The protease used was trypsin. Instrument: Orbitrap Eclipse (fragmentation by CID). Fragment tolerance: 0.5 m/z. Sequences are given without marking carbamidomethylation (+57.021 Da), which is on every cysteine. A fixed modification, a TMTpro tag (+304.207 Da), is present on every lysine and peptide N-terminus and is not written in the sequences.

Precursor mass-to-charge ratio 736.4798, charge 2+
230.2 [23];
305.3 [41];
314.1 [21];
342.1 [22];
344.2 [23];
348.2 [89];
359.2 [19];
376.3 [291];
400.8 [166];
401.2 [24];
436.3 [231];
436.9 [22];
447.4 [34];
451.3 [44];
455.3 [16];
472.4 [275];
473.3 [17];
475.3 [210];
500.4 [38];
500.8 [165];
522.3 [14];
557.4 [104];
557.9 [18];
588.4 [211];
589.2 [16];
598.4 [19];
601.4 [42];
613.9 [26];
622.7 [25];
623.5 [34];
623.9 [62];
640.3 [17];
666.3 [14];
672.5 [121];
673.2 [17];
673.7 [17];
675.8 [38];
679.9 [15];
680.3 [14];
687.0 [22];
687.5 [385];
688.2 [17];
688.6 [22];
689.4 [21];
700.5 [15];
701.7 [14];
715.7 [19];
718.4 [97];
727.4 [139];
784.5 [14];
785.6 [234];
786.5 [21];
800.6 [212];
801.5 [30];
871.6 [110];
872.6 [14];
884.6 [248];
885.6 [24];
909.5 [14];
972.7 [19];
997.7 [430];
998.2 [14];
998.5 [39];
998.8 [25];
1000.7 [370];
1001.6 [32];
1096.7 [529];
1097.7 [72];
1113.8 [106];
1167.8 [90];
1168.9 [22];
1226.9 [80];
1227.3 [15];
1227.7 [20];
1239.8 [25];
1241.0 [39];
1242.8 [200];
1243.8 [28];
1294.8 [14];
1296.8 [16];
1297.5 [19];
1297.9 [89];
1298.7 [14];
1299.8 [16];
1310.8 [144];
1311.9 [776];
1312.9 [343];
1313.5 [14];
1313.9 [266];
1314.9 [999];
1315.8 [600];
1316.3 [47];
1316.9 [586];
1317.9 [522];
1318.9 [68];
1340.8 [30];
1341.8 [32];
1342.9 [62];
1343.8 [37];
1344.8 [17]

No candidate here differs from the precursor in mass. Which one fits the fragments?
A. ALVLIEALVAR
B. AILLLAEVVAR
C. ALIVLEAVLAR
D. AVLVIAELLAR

D. Matched b and y fragment ions: 7 for A, 5 for B, 7 for C and 18 for D.

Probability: 99%
Identified fragments:
y10 1096.7
y9 997.7
b4 687.5
b7 1000.7
b1 376.3
y4 472.4
y8 884.6
y7 785.6
b5 800.6
b3 588.4
b2 475.3
prec-H2O++ 727.4
y6 672.5
b6 871.6
b8 1113.8
b10 1297.9
a1 348.2
b9 1226.9
y10 iso1 1097.7
y5 601.4
a2 447.4
b7 iso1 1001.6
b5 iso1 801.5
y8 iso1 885.6
y7 iso1 786.5
y4 iso1 473.3
b10 iso1 1298.7
b6 iso1 872.6